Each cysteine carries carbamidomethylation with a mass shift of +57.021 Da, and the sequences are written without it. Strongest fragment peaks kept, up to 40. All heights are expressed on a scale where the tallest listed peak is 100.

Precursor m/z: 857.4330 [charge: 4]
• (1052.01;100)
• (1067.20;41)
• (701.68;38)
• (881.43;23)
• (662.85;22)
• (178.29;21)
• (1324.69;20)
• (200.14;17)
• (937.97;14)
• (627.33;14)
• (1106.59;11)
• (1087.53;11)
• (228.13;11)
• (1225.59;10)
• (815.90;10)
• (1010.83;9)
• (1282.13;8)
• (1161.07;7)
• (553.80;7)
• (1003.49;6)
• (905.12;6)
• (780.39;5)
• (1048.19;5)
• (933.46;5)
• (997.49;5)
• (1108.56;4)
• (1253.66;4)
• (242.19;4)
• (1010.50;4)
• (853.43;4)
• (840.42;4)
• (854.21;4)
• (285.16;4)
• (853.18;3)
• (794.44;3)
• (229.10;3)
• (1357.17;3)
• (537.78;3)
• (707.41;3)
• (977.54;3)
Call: NLGIETHVIEFAPMLMAEQLDQMGGEQLRR [0.90]
Precursor mass error: +3.9 ppm
Explained intensity: 87%
Backbone bonds with an ion: 14 of 29
Protein match: Nitrite reductase (NADH) large subunit (nirB, P08201)
Protein positions: 166-195
Precursor neutral mass: 3425.703 Da
Order not fixed by the main ion series: N1-L2, E5-V8, E18-D21, Q22-R30
Ions assigned: 537.78 y9²⁺; 780.39 y13²⁺; 815.90 y14²⁺; 881.43 y15²⁺; 937.97 y16²⁺; 1003.49 y17²⁺; 1052.01 y18²⁺; 701.68 y18³⁺; 1087.53 y19²⁺; 1161.07 y20²⁺; 1225.59 y21²⁺; 1282.13 y22²⁺; 1010.50 y26³⁺; 1048.19 y27³⁺; 1067.20 y28³⁺; 228.13 b2; 285.16 b3; 977.54 b9; 1106.59 b10; 553.80 b10²⁺; 1253.66 b11; 627.33 b11²⁺; 1324.69 b12; 662.85 b12²⁺; 200.14 a2; 853.18 prec-NH3⁴⁺; 229.10 internal PM; 853.43 prec-NH3⁴⁺+i; 1010.83 y26³⁺+i

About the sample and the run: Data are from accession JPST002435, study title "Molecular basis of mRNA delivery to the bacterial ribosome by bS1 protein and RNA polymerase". Derived from Escherichia coli. Sample details: fraction: peptide SEC fraction 5. Protein digestion was performed with trypsin. Tandem mass spectra were obtained on Orbitrap Fusion Lumos by means of HCD fragmentation.